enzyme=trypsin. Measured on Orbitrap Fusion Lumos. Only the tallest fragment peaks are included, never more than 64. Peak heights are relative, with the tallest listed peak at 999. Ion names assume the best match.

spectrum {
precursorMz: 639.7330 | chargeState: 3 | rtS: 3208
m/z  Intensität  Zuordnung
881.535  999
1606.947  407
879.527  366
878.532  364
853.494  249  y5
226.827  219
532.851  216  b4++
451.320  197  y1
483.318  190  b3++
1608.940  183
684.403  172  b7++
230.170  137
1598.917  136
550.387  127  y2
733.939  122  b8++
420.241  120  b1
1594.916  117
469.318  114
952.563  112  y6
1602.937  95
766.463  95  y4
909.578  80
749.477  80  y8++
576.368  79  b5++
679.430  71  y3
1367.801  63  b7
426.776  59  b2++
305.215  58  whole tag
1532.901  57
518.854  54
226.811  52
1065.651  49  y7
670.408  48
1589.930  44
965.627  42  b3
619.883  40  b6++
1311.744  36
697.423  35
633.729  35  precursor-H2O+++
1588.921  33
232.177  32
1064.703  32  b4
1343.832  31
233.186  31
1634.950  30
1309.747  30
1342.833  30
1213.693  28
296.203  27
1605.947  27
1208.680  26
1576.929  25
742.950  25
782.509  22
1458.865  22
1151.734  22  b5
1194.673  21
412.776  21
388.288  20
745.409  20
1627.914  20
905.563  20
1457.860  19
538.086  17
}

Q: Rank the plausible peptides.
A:
1. [+304.2071]-DK[+304.2071]LVSSEVK[+304.2071]: 99%